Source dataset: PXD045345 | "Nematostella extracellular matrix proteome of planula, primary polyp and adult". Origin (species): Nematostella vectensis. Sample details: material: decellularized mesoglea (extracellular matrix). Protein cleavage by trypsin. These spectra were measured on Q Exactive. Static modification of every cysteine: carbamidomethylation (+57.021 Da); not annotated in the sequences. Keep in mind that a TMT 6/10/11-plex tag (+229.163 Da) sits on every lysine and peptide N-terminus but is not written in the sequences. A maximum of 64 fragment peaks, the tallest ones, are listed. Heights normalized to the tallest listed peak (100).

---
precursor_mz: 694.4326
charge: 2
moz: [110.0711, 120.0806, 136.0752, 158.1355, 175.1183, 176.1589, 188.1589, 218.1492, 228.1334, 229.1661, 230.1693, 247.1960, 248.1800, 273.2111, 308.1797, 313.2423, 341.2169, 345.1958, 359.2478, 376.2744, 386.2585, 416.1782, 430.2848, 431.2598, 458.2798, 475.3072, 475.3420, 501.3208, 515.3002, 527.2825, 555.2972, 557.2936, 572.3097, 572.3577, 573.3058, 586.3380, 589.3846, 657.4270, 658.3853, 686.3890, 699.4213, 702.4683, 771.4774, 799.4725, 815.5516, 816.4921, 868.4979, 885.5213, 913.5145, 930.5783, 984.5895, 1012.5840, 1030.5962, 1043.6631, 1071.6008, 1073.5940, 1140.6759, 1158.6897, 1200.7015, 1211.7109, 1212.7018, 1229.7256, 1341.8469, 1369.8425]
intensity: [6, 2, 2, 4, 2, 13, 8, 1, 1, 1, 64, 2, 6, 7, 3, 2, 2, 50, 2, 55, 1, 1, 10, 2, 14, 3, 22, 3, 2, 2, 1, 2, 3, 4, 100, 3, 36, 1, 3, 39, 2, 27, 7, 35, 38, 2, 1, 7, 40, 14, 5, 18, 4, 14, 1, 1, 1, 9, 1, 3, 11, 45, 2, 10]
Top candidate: DLDLLNVK
Confidence: firm, 99%
Modified residues: only the fixed ones
Elemental formula: C57[13C]8H112N12[15N]2O18
Mass error: +1.3 ppm
Explained intensity: 77%
Cleavages seen: 7 of 7
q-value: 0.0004
Taxon: Nematostella vectensis
Assignments:
  228.13 int LN
  230.17 cleaved tag
  341.22 int LLN
  345.20 b1
  359.25 y1-NH3
  376.27 y1
  430.28 a2
  458.28 b2
  475.34 y2
  555.30 b3-H2O
  572.36 y3-NH3
  573.31 b3
  589.38 y3
  686.39 b4
  702.47 y4
  771.48 a5
  799.47 b5
  815.55 y5
  885.52 a6
  913.51 b6
  930.58 y6
  984.59 a7
  1012.58 b7
  1043.66 y7